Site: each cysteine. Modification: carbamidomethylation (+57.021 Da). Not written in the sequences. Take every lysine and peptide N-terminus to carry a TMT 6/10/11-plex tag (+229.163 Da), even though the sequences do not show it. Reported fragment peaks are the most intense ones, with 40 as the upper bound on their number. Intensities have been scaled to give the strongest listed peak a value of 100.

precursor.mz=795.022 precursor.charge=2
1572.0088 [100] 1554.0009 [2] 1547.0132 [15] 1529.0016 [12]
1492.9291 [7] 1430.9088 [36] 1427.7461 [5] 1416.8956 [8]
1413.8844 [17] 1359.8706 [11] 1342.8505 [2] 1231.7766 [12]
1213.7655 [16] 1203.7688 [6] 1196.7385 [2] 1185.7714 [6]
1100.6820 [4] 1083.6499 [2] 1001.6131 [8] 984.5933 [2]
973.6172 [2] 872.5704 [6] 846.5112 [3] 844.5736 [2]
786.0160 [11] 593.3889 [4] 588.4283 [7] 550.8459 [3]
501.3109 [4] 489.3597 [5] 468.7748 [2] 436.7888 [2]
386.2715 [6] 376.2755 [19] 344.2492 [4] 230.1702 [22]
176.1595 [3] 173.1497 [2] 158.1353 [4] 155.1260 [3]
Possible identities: {"RKEEVIK": "99%"}
Monoisotopic mass: 1588.0281 Da
Explained intensity: 36%
Backbone bonds with an ion: 6 of 6
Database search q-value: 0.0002
Precursor neutral mass: 1588.029 Da
Labelled peaks: 230.1702 = whole tag, 376.2755 = y1, 386.2715 = b1, 489.3597 = y2, 501.3109 = b4²⁺, 550.8459 = b5²⁺, 588.4283 = y3, 593.3889 = y6-H2O²⁺, 786.0160 = parent-H2O²⁺, 844.5736 = a3, 846.5112 = y5, 872.5704 = b3, 973.6172 = a4, 984.5933 = b4-NH3, 1001.6131 = b4, 1083.6499 = b5-NH3, 1100.6820 = b5, 1185.7714 = a6, 1196.7385 = b6-NH3, 1203.7688 = y6, 1213.7655 = b6

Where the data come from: Derived from Staphylococcus aureus. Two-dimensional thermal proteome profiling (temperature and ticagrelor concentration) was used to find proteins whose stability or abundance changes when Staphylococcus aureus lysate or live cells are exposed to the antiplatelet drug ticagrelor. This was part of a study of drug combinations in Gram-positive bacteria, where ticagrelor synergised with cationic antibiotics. For digestion, trypsin was used. The instrument in this experiment was Q Exactive.